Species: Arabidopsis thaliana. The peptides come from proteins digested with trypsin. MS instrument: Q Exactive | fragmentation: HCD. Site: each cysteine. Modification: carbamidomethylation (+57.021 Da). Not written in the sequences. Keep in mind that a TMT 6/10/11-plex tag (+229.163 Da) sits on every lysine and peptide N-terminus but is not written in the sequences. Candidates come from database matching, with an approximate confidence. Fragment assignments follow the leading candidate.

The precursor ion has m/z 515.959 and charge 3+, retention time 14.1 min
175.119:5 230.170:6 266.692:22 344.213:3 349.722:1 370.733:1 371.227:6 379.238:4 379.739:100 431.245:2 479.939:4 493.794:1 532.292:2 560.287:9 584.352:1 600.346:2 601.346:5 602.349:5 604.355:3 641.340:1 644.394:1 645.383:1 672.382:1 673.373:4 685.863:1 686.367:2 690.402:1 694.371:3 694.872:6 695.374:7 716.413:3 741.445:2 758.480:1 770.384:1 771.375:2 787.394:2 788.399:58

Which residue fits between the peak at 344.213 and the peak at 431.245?
The distance between the peaks is 87.032, which fits the residue mass of serine (S), 87.032.

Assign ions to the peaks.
{"175.119": "y1", "266.692": "y2 2+", "379.739": "y4 2+", "493.794": "y6 2+", "344.213": "b1", "431.245": "b2", "560.287": "b3", "673.373": "b4", "788.399": "b5", "644.394": "y3-NH3", "741.445": "y4-NH3", "370.733": "y4-H2O 2+", "371.227": "y4-NH3 2+", "770.384": "b5-H2O", "771.375": "b5-NH3", "532.292": "a3", "230.170": "cleaved tag"}

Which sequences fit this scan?
- NSELDPEKR: high, 99%